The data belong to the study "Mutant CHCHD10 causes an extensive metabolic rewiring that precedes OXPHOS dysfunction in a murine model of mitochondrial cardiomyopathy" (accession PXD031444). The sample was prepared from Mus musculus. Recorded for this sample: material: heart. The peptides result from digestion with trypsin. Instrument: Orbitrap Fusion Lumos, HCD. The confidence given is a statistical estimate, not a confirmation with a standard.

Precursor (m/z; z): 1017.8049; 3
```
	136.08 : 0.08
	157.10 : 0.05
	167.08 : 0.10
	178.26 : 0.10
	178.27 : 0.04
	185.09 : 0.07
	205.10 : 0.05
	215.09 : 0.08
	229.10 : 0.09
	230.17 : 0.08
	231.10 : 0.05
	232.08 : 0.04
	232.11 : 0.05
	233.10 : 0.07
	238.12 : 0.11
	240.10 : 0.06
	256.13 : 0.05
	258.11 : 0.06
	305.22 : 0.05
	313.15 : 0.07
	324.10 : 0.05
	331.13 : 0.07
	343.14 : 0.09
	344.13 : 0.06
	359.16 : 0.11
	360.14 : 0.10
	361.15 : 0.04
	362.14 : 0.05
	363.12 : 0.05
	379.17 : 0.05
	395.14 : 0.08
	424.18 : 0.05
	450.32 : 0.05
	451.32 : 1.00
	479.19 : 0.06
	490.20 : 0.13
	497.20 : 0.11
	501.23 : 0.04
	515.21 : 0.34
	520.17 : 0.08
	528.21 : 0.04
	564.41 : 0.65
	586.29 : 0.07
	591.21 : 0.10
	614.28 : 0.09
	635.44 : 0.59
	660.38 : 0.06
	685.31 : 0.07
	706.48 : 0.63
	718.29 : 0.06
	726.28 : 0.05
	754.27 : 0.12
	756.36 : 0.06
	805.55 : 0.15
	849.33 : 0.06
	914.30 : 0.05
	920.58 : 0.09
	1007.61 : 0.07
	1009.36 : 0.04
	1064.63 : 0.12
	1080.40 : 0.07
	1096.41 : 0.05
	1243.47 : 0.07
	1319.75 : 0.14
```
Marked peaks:
451.32	y1
564.41	y2
635.44	y3
706.48	y4
805.55	y5
920.58	y6
1007.61	y7
1064.63	y8
1319.75	y11
660.38	y11 2+
233.10	b2
362.14	b3
490.20	b4
718.29	b6
849.33	b7
1009.36	b8
1080.40	b9
1243.47	b10
215.09	b2-H2O
344.13	b3-H2O
205.10	a2
157.10	int. PS-CO
167.08	int. PS-H2O
185.09	int. PS
229.10	int. PM
231.10	int. TE
232.08	int. C[+57.0215]A
238.12	int. PSA-H2O
240.10	int. EQ-H2O
256.13	int. PSA
258.11	int. EQ
313.15	int. PSAG
324.10	int. YC[+57.0215]
331.13	int. AGSD
343.14	int. C[+57.0215]VT-H2O
359.16	int. TEQ
360.14	int. PMM
361.15	int. C[+57.0215]VT
363.12	int. MC[+57.0215]A
395.14	int. C[+57.0215]AY
515.21	int. PSAGSD
520.17	int. PMMC[+57.0215]
591.21	int. PMMC[+57.0215]A
754.27	int. PMMC[+57.0215]AY
136.08	imm. Y
305.22	intact tag
Candidate sequences:
  MTEQPMMC[+57.0215]AYC[+57.0215]VTEPSAGSDVAAIK[+304.2071] (99%)
PTMs: carbamidomethylation on C8, carbamidomethylation on C11 and a TMTpro tag on K25
Chemical formula: C121[13C]7H208N30[15N]2O43S5
Matched intensity: 85%
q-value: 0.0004
Order taken from the database: M1-T2, P5-M6, C11-E14, P15-A17